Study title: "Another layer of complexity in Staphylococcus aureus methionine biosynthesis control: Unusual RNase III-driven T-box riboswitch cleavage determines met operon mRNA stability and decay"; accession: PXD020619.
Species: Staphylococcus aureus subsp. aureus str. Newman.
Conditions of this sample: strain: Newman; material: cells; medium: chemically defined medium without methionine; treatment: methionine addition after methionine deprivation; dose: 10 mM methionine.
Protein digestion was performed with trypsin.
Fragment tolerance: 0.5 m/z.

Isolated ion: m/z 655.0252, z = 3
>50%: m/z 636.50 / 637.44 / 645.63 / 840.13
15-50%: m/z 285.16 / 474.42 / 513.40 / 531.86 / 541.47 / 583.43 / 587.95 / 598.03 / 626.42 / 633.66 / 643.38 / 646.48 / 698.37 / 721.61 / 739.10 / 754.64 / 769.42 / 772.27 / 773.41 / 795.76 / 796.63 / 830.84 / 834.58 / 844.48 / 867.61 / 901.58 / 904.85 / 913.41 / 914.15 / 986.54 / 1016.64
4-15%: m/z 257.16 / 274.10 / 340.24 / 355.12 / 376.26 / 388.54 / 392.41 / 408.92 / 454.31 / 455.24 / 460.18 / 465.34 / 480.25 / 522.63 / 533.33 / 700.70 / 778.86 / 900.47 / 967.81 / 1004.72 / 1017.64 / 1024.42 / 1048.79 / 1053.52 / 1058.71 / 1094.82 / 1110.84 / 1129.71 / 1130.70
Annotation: 513.40 = y5, 626.42 = y6 +I, 901.58 = y8 +FQ, 1016.64 = y9 +D, 1129.71 = y10 +I, 633.66 = y11++ +K[Label:13C(6)15N(2)], 840.13 = y15++, 913.41 = y16++ +F, 285.16 = b2 +HF, 455.24 = b4 +GL, 583.43 = b5 +Q, 698.37 = b6 +D, 834.58 = b7 +K[Label:13C(6)15N(2)], 474.42 = b8++ +I, 531.86 = b9++ +D, 465.34 = b8-H2O++, 257.16 = a2, 754.64 = b13++ or y7, 1017.64 = y9 isotope
Candidate: HFGLQDK[Label:13C(6)15N(2)]IDFQIGTLSK[Label:13C(6)15N(2)] (confident, 99%)
Calculated monoisotopic mass: 1962.0546 Da
Matched intensity: 36%
Backbone bonds with an ion: 10 of 16